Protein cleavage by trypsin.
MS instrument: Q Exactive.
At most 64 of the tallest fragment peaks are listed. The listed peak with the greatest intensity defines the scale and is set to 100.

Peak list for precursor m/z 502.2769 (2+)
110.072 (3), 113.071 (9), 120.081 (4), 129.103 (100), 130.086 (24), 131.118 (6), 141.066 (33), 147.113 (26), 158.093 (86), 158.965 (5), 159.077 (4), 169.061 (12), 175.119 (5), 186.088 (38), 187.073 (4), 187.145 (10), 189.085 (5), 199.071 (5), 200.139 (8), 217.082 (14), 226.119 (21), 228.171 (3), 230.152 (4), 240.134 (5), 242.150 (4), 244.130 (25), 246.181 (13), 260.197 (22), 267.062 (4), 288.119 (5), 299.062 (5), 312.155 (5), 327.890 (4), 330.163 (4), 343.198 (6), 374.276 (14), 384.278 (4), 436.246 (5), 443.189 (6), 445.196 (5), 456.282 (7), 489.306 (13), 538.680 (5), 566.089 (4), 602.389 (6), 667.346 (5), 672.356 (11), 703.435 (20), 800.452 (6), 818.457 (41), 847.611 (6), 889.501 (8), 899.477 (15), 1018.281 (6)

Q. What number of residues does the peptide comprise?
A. The peptide is 9 residues long.

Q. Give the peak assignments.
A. 129.103 -> y1-H2O, 130.086 -> y1-NH3, 147.113 -> y1, 158.093 -> a2, 159.077 -> AD-CO internal, 169.061 -> b2-NH3, 186.088 -> b2, 187.073 -> AD internal, 189.085 -> DT-CO internal, 199.071 -> DT-H2O internal, 217.082 -> DT internal, 228.171 -> y2-H2O, 244.130 -> DK internal, 246.181 -> y2, 288.119 -> ADT internal, 343.198 -> DKV internal, 374.276 -> y3, 436.246 -> y8-H2O++, 445.196 -> DTLD internal, 456.282 -> LDKV internal, 489.306 -> y4, 602.389 -> y5, 703.435 -> y6, 800.452 -> y7-H2O, 818.457 -> y7, 889.501 -> y8

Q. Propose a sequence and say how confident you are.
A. NADTLDKVK
Probability correct: 0.99

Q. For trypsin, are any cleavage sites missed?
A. Cleavage did not occur after K7; the total is 1.

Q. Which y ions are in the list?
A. y1, y2, y3, y4, y5, y6, y7 and y8.